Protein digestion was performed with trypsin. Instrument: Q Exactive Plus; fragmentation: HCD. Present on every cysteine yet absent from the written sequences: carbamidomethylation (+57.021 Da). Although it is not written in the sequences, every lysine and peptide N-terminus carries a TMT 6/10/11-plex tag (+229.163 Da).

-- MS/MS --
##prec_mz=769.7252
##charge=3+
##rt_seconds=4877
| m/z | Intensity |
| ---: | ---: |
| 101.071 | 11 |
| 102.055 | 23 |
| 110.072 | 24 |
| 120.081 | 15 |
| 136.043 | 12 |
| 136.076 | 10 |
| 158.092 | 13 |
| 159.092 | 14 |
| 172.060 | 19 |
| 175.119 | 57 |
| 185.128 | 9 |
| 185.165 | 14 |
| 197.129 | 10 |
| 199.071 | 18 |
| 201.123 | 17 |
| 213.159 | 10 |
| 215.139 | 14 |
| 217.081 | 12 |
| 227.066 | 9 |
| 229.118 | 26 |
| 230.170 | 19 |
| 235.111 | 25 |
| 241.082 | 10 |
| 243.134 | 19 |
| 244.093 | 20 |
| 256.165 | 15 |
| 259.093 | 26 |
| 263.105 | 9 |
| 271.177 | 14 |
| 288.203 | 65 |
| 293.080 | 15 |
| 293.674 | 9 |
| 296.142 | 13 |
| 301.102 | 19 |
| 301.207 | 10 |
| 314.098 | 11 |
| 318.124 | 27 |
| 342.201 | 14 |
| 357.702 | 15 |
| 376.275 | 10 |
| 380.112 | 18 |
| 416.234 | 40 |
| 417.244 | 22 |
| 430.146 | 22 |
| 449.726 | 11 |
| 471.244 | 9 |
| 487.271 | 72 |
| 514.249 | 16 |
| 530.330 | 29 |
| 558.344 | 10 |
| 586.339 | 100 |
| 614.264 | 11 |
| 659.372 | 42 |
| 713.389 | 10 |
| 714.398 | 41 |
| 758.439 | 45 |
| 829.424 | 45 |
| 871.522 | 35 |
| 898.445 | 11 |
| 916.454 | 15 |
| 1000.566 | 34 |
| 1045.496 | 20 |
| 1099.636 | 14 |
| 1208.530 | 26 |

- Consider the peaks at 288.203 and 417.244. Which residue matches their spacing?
  Spacing 129.041 -> glutamate (E), residue mass 129.043.

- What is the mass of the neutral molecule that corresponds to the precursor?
  Multiplying (m/z − 1.00728) by 3 gives a neutral mass of 2306.154 Da.

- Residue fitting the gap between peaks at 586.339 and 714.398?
  Difference 128.059, in line with glutamine (Q) (residue mass 128.059).

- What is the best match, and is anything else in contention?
  ADAVQDSEM(diox)VELVELEIR
Chance of being right: 0.90

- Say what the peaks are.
  y1 175.119; y2 288.203; y3 417.244; y4 530.330; y5 659.372; y6 758.439; y7 871.522; y8 1000.566; y9 1099.636; b1 301.207; b2 416.234; b3 487.271; b4 586.339; b5 714.398; b6 829.424; b7 916.454; b8 1045.496; b9 1208.530; y1-NH3 158.092; y2-NH3 271.177; b7-H2O 898.445; a4 558.344; internal LV-CO 185.165; internal SE-H2O 199.071; internal VE-CO 201.123; internal LV 213.159; internal EL-CO 215.139; internal SE 217.081; internal VE 229.118; internal M(diox)V-CO 235.111; internal EL 243.134; internal QD 244.093; internal M(diox)V 263.105; internal EM(diox) 293.080; internal VEL 342.201; internal SEM(diox) 380.112; internal ELVE 471.244; imm(Q) 101.071; imm(E) 102.055; tag ion 230.170

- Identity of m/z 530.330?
  m/z 530.330 is identified as y4, representing the last 4 residues (LEIR), charge 1+.

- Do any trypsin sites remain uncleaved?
  No missed sites.